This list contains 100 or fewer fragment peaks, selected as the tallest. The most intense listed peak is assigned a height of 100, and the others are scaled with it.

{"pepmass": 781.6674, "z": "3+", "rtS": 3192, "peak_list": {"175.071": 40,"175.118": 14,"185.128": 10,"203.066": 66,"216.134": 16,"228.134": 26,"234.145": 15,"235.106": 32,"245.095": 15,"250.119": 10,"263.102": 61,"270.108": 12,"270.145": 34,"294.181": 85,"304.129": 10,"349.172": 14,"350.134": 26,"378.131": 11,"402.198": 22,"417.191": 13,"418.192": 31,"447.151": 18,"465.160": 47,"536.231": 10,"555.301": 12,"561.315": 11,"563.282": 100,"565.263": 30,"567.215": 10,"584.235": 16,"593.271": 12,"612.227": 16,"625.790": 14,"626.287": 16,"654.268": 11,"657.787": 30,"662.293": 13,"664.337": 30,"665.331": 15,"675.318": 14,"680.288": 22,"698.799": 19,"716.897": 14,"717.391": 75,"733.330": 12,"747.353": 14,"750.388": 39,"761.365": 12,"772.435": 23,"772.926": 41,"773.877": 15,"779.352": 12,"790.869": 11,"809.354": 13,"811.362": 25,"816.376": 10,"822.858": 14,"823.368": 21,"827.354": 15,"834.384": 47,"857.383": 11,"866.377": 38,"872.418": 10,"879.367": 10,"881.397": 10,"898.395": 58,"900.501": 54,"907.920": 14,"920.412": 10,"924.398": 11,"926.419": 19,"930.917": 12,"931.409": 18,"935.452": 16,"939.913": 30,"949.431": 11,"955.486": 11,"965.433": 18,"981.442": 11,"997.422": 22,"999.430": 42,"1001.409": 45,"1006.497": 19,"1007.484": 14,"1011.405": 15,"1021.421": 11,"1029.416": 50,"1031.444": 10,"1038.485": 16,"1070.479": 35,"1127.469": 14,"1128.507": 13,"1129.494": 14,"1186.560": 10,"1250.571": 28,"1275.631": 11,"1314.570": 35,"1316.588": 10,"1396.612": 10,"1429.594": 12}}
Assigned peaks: y2 +FK at 294.18, y5 +PGD at 563.28, y6 +T at 664.34, y7 +M[+15.9949] at 811.36, y8 +S at 898.40, y9 +T at 999.43, y10 +A at 1070.48, y12 +PM[+15.9949] at 1314.57, y12²⁺ at 657.79, y13 +D at 1429.59, y14²⁺ +K at 779.35, y15²⁺ +S at 822.86, y16²⁺ +S at 866.38, y17²⁺ +F at 939.91, y18²⁺ +D at 997.42, b2 +SD at 203.07, b3 +F at 350.13, b4 +D at 465.16, b5 +F at 612.23, b9 at 1029.42, y9-H2O at 981.44, y12-CH4SO at 1250.57, y12-CH4SO²⁺ at 625.79, y14-CH4SO²⁺ at 747.35, y15-CH4SO²⁺ at 790.87, y16-CH4SO²⁺ at 834.38, y16-H2O²⁺ at 857.38, y17-CH4SO²⁺ at 907.92, y17-H2O²⁺ at 930.92, y17-NH3²⁺ at 931.41, y18-CH4SO²⁺ at 965.43, b4-H2O at 447.15, b9-H2O at 1011.41, a2 at 175.07, a5 at 584.24, internal PGD at 270.11, internal DFD at 378.13, internal SSKD at 418.19, y12-CH4SO²⁺+i at 626.29
Likeliest peptide: SDFDFSSKDPM[+15.9949]ATSM[+15.9949]TPGDFK
ID confidence: 99%
Competing matches: none
Modified residues: oxidation on M11 and oxidation on M15; Chemical formula: C100H147N23O38S2; Calculated monoisotopic mass: 2341.9719 Da; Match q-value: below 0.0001; Taxon: Nasonia vitripennis

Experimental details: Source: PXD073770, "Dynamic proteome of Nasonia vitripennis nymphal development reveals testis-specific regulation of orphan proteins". This sample is of Nasonia vitripennis origin. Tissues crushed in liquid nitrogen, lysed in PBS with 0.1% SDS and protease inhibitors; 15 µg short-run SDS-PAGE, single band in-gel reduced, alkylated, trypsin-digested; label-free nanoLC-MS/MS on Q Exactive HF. Protein cleavage by trypsin. The peptides were measured on Q Exactive HF.